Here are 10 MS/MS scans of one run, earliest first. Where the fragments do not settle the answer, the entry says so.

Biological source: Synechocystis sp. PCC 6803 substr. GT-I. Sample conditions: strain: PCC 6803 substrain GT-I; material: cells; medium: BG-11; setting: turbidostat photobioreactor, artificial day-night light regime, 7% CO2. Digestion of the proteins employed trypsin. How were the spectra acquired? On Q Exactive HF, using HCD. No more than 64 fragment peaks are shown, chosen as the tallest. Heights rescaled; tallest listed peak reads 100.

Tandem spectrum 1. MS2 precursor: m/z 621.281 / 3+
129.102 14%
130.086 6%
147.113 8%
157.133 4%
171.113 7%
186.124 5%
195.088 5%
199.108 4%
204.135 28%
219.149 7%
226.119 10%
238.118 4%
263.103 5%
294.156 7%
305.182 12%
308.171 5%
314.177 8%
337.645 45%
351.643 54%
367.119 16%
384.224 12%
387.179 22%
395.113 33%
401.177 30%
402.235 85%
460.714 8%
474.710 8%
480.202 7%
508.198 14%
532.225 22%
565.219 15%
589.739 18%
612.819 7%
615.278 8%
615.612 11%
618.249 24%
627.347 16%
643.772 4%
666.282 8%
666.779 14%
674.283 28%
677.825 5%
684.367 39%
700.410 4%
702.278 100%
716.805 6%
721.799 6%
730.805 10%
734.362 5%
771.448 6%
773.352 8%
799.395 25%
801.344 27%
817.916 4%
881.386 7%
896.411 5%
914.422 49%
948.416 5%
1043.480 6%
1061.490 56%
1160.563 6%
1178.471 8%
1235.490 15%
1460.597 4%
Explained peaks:
147.113 y1 +K
204.135 y2 +G
305.182 y3 +T
402.235 y4 +P
627.347 y6 +PQ
314.177 y6++
684.367 y7 +G
799.395 y8 +D
914.422 y9 +D
1061.490 y10 +F
1160.563 y11 +V
677.825 y13++ +GH
734.362 y14++ +L
395.113 b4
508.198 b5 +L
565.219 b6 +G
702.278 b7 +H
351.643 b7++
801.344 b8 +V
401.177 b8++
948.416 b9 +F
474.710 b9++
532.225 b10++ +D
1178.471 b11 +D
589.739 b11++
1235.490 b12 +G
618.249 b12++
666.779 b13++ +P
1460.597 b14 +Q
730.805 b14++
129.102 y1-H2O
130.086 y1-NH3
186.124 y2-H2O
384.224 y4-H2O
896.411 y9-H2O
1043.480 y10-H2O
721.799 b14-H2O++
367.119 a4
480.202 a5
674.283 a7
773.352 a8
615.278 p-H2O+++
615.612 p-NH3+++
171.113 LG internal
195.088 GH internal
199.108 PT internal
226.119 PQ internal
263.103 FD internal
294.156 GHV internal
308.171 GHL internal
ID: C[Pyro-carbamidomethyl]GGHLGHVFDDGPQPTGK
Assignment confidence: 70%
Runners-up: none found

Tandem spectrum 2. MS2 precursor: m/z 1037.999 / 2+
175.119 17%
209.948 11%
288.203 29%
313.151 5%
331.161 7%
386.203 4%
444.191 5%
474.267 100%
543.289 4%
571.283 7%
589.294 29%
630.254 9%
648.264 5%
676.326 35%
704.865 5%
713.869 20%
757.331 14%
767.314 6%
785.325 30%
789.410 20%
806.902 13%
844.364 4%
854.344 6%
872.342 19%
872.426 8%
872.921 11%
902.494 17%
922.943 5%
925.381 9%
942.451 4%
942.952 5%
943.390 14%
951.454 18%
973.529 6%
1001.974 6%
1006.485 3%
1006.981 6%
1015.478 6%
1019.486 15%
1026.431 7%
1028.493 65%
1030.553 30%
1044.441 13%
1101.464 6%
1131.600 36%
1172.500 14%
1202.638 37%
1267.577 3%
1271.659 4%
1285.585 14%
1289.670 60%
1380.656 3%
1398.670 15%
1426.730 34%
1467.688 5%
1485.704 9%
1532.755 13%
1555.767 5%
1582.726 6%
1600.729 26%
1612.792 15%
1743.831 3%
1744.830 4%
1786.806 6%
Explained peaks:
175.119 y1 +R
288.203 y2 +I
474.267 y4 +GE
589.294 y5 +N[Deamidated]
676.326 y6 +S
789.410 y7 +L
902.494 y8 +L
973.529 y9 +A
1030.553 y10 +G
1131.600 y11 +T
1202.638 y12 +A
1289.670 y13 +S
1426.730 y14 +H
713.869 y14++
1555.767 y15 +E
1612.792 y16 +G
806.902 y16++
1743.831 y17 +M
872.426 y17++
922.943 y18++ +T
951.454 y19++ +G
1001.974 y20++ +T
331.161 b4
648.264 b7 +MGE
785.325 b8 +H
943.390 b10 +SA
1044.441 b11 +T
1101.464 b12 +G
1172.500 b13 +A
1285.585 b14 +L
1398.670 b15 +L
1485.704 b16 +S
1600.729 b17 +N[Deamidated]
1786.806 b19 +GE
571.283 y5-H2O
1271.659 y13-H2O
704.865 y14-H2O++
942.451 y19-H2O++
313.151 b4-H2O
444.191 b5-H2O
630.254 b7-H2O
767.314 b8-H2O
854.344 b9-H2O
925.381 b10-H2O
1026.431 b11-H2O
1267.577 b14-H2O
1380.656 b15-H2O
1467.688 b16-H2O
1582.726 b17-H2O
757.331 a8
1028.493 p-H2O++
872.921 y17++ iso1
942.952 y19-H2O++ iso1
1744.830 y17 iso1
ID: ATGTMGEHSATGALLSN[Deamidated]GEIR as its M+1 isotope
Assignment confidence: 90%
Runners-up: none found
Modifications: deamidation on N17
Elemental formula: C84H140N26O33S
Bond coverage: 19 of 20

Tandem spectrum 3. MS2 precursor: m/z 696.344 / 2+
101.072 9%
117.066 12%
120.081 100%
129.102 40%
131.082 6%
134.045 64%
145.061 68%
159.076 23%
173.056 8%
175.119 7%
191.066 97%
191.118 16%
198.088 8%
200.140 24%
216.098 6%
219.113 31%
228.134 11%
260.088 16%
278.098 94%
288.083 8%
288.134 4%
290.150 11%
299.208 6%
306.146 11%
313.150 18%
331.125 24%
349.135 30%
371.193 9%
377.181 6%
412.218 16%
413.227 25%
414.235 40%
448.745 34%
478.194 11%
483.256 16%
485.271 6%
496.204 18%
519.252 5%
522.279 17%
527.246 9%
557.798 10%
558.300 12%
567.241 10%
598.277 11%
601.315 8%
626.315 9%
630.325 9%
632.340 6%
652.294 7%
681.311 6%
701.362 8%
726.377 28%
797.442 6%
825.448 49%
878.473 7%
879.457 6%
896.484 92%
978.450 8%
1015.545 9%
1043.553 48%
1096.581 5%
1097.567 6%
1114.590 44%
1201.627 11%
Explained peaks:
134.045 y1 +D
191.066 y2 +G
278.098 y3 +S
349.135 y4 +A
496.204 y5 +F
567.241 y6 +A
978.450 y10
200.140 b2 +AK
299.208 b3 +V
414.235 b4 +D
726.377 b7 +PSQ
825.448 b8 +V
413.227 b8++
896.484 b9 +A
448.745 b9++
1043.553 b10 +F
522.279 b10++
1114.590 b11 +A
557.798 b11++
1201.627 b12 +S
601.315 b12++
173.056 y2-H2O
260.088 y3-H2O
331.125 y4-H2O
478.194 y5-H2O
878.473 b9-H2O
879.457 b9-NH3
1096.581 b11-H2O
1097.567 b11-NH3
117.066 SG-CO internal
131.082 AS-CO internal
145.061 SG internal
159.076 AS internal
191.118 AF-CO internal
198.088 SQ-H2O internal
216.098 SQ internal
219.113 AF internal
228.134 QV internal
288.134 FAS-H2O internal
290.150 AFA internal
306.146 FAS internal
313.150 PSQ internal
377.181 AFAS internal
412.218 PSQV internal
483.256 PSQVA internal
630.325 PSQVAF internal
101.072 Q immonium
120.081 F immonium
558.300 b11++ iso1
ID: AKVDPSQVAFASGD
Assignment confidence: 98%
Runners-up: none found
Modifications: none
Elemental formula: C60H94N16O22
Bond coverage: 10 of 13
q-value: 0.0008

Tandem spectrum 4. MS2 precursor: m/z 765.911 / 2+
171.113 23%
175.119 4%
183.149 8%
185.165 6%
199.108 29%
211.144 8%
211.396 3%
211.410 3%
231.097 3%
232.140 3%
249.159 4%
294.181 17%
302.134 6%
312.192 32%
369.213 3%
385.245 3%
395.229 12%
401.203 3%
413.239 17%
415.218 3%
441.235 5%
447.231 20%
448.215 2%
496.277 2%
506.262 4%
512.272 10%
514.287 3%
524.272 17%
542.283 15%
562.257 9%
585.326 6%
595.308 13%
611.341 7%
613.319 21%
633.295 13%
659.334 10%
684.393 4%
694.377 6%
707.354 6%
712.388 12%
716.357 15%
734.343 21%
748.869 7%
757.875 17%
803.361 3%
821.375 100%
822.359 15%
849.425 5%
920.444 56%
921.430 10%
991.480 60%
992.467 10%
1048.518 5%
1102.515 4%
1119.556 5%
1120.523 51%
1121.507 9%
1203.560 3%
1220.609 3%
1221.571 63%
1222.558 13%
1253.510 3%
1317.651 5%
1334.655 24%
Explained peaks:
175.119 y1 +R
849.425 y7
1048.518 y9 +QA
1119.556 y10 +A
1220.609 y11 +T
1317.651 y12 +P
659.334 y12++
1102.515 y10-NH3
707.354 y13-NH3++
185.165 a2
ID: VIPTAQATNLTMNR as its M+1 isotope
Assignment confidence: 85%
Runners-up: none found
Modifications: none
Elemental formula: C64H112N20O21S
Bond coverage: 6 of 13
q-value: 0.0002

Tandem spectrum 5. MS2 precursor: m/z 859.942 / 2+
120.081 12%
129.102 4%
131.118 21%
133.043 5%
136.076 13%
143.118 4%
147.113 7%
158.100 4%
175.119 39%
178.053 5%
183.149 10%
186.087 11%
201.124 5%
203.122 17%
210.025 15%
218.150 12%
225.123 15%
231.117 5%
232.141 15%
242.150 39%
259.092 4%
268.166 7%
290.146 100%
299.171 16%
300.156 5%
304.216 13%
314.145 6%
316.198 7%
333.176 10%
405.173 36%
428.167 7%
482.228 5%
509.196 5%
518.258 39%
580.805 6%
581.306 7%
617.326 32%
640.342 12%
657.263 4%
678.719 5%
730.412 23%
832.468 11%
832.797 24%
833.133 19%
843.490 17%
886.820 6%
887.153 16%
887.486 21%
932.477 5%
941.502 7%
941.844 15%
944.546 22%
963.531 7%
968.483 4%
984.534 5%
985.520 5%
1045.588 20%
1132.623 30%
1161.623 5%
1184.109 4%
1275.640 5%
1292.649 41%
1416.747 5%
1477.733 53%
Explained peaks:
175.119 y1 +R
290.146 y2 +D
405.173 y3 +N[Deamidated]
518.258 y4 +L
617.326 y5 +V
730.412 y6 +L
843.490 y7 +L
944.546 y8 +T
1045.588 y9 +T
1132.623 y10 +S
1292.649 y11 +C[Carbamidomethyl]
1477.733 y13 +GQ
242.150 b2 +LQ
299.171 b3 +G
225.123 b2-NH3
657.263 b6-NH3
186.087 QG internal
314.145 QGQ internal
133.043 C(cam) immonium
ID: LQGQC[Carbamidomethyl]STTLLVLN[Deamidated]DR
Assignment confidence: 99%
Runners-up: none found
Modifications: carbamidomethylation on C5 and deamidation on N13
Elemental formula: C71H123N21O26S
Bond coverage: 13 of 14
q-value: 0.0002

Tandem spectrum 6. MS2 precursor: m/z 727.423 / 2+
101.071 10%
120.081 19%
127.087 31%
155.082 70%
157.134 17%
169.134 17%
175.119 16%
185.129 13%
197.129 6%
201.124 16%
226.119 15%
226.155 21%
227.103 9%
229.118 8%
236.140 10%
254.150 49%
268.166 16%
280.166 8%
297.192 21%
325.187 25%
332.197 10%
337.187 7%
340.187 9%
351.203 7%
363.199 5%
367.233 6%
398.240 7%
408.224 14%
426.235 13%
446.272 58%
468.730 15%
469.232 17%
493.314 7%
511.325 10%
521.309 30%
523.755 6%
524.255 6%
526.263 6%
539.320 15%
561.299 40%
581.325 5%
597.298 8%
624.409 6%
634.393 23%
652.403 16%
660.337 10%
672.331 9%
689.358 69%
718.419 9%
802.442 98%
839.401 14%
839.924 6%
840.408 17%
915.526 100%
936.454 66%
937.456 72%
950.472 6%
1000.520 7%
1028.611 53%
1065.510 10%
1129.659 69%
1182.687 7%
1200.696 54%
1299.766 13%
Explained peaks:
175.119 y1 +R
446.272 y4 +GTL
561.299 y5 +N[Deamidated]
689.358 y6 +Q
802.442 y7 +I
915.526 y8 +L
1028.611 y9 +L
1129.659 y10 +T
1200.696 y11 +A
1299.766 y12 +V
155.082 b2 +GP
254.150 b3 +V
325.187 b4 +A
426.235 b5 +T
539.320 b6 +L
652.403 b7 +L
672.331 y6-NH3
1182.687 y11-H2O
236.140 b3-H2O
408.224 b5-H2O
521.309 b6-H2O
634.393 b7-H2O
127.087 a2
226.155 a3
297.192 a4
398.240 a5
511.325 a6
624.409 a7
718.419 p-H2O++
169.134 PV-CO internal
197.129 PV internal
268.166 PVA internal
101.071 Q immonium
ID: GPVATLLIQN[Deamidated]GTLR
Assignment confidence: 99%
Runners-up: none found
Modifications: deamidation on N10
Elemental formula: C64H112N18O20
Bond coverage: 10 of 13
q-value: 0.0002

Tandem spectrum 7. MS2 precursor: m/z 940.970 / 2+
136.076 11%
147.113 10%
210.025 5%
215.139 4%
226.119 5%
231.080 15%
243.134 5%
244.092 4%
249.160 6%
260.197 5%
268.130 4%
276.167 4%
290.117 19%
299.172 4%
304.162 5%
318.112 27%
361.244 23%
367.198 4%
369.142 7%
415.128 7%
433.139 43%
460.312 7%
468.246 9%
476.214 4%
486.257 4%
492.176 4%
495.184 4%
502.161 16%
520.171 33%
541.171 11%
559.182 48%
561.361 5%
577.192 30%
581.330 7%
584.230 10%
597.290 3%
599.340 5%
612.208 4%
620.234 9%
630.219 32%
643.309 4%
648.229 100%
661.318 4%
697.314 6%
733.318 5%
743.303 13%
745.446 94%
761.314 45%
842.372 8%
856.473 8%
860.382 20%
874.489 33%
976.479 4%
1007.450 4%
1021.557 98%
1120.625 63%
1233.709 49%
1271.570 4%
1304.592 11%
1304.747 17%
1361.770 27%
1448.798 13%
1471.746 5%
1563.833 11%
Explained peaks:
147.113 y1 +K
260.197 y2 +I
361.244 y3 +T
460.312 y4 +V
561.361 y5 +T
745.446 y7 +PS
874.489 y8 +E
1021.557 y9 +F
1120.625 y10 +V
1233.709 y11 +L
1304.747 y12 +A
1361.770 y13 +G
1448.798 y14 +S
1563.833 y15 +D
231.080 b2 +[Delta:H(2)C(2)]-M[Oxidation]G
318.112 b3 +S
433.139 b4 +D
520.171 b5 +S
577.192 b6 +G
648.229 b7 +A
761.314 b8 +L
860.382 b9 +V
1007.450 b10 +F
856.473 y8-H2O
369.142 b4-CH4SO
415.128 b4-H2O
502.161 b5-H2O
559.182 b6-H2O
584.230 b7-CH4SO
630.219 b7-H2O
697.314 b8-CH4SO
743.303 b8-H2O
842.372 b9-H2O
290.117 a3
492.176 a5
620.234 a7
733.318 a8
215.139 TI internal
486.257 PSTVT internal
599.340 PSTVTI internal
ID: [Delta:H(2)C(2)]-M[Oxidation]GSDSGALVFEPSTVTIK
Assignment confidence: 80%
Runners-up: none found

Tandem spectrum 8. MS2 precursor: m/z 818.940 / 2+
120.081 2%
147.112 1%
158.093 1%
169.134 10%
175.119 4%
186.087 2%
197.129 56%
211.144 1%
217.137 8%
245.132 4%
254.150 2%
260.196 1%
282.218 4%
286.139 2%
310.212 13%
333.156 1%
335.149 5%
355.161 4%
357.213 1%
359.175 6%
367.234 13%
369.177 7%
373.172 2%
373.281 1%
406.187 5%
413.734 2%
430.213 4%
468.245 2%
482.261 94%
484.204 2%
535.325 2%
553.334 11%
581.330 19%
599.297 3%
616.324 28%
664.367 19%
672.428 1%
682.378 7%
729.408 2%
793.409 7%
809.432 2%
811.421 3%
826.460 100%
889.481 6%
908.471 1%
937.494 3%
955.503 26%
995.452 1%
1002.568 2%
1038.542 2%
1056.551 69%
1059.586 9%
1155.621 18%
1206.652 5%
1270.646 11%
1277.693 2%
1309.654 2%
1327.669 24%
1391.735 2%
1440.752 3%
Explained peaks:
175.119 y1 +R
335.149 y2 +C[Carbamidomethyl]
406.187 y3 +A
616.324 y5 +PL
729.408 y6 +L
826.460 y7 +P
413.734 y7++
955.503 y8 +E
1056.551 y9 +T
1155.621 y10 +V
1270.646 y11 +D
1327.669 y12 +G
1440.752 y13 +I
197.129 b2 +[Delta:H(2)C(2)]-LG
310.212 b3 +I
367.234 b4 +G
482.261 b5 +D
581.330 b6 +V
682.378 b7 +T
811.421 b8 +E
908.471 b9 +P
158.093 y1-NH3
599.297 y5-NH3
809.432 y7-NH3
937.494 y8-H2O
1038.542 y9-H2O
1309.654 y12-H2O
664.367 b7-H2O
793.409 b8-H2O
169.134 a2
282.218 a3
553.334 a6
211.144 PL internal
286.139 IGD internal
373.172 GDVT internal
ID: [Delta:H(2)C(2)]-LGIGDVTEPLPLAC[Carbamidomethyl]R
Assignment confidence: 90%
Runners-up: none found
Modifications: an acetaldehyde adduct on the N-terminus and carbamidomethylation on C14
Bond coverage: 12 of 14
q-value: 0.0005

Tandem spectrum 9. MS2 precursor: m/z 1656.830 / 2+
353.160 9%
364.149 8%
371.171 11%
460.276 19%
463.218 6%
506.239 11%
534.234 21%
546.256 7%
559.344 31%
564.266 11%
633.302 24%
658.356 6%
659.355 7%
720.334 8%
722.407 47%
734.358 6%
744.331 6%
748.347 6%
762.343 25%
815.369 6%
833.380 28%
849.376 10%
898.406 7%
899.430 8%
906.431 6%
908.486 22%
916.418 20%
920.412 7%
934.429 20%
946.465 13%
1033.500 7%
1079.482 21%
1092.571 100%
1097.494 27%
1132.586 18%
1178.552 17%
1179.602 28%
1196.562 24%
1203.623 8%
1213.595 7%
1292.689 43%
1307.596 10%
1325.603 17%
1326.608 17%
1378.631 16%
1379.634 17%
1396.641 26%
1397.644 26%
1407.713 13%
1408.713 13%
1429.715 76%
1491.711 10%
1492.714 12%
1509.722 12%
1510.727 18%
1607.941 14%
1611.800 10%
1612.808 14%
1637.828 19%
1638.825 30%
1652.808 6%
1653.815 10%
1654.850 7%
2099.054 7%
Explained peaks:
1132.586 y11
1203.623 y12 +A
1429.715 y14 +PE
2099.054 y21
899.430 b8
1213.595 b11 +TNV
1097.494 b10-NH3
1196.562 b11-NH3
ID: TPETDLLETNVAAADDLIPEAPANTTLDTTAK as its M+1 isotope
Assignment confidence: 60%
Runners-up: none found

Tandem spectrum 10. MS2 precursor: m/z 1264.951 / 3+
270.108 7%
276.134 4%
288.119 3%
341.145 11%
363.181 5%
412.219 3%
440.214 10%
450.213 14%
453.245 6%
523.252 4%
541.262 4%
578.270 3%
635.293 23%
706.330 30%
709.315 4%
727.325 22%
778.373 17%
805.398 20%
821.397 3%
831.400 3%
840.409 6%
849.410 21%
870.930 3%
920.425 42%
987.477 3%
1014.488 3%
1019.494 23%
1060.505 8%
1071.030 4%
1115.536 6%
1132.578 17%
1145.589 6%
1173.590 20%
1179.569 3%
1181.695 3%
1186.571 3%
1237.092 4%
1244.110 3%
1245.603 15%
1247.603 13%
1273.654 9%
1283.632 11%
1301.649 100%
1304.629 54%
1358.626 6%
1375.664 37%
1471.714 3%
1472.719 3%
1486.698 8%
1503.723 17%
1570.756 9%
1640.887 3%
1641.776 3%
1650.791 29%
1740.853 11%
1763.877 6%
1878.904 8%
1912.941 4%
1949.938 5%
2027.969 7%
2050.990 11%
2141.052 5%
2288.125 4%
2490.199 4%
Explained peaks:
363.181 y3 +MGR
450.213 y4 +S
578.270 y5 +Q
635.293 y6 +G
706.330 y7 +A
805.398 y8 +V
920.425 y9 +D
1019.494 y10 +V
1132.578 y11 +L
1247.603 y12 +D
1304.629 y13 +G
1375.664 y14 +A
1503.723 y15 +Q
1650.791 y16 +F
1763.877 y17 +I
1878.904 y18 +D
1949.938 y19 +A
2050.990 y20 +T
2490.199 y25
1245.603 y25++
1471.714 y29++
778.373 b6
849.410 b7 +A
1060.505 b9 +PN
1173.590 b10 +L
1301.649 b11 +Q
1570.756 b14 +PGD
1641.776 b15 +A
821.397 b15++
1740.853 b16 +V
870.930 b16++
1912.941 b18 +TA
2027.969 b19 +D
1014.488 b19++
2141.052 b20 +I
1071.030 b20++
2288.125 b21 +F
1244.110 b23++ +QA
1358.626 y14-NH3
1486.698 y15-NH3
1237.092 y25-NH3++
831.400 b7-H2O
1283.632 b11-H2O
1145.589 a10
1273.654 a11
270.108 PGD internal
276.134 FQ internal
288.119 TDA internal
341.145 PGDA internal
440.214 PGDAV internal
453.245 PNLQ internal
541.262 PGDAVT internal
ID: EYRLTDAPNLQPGDAVTADIFQAGDLVDVAGQSMGR as its M+2 isotope
Assignment confidence: 99%
Runners-up: none found
Modifications: none
Elemental formula: C162H256N46O57S
Bond coverage: 25 of 35
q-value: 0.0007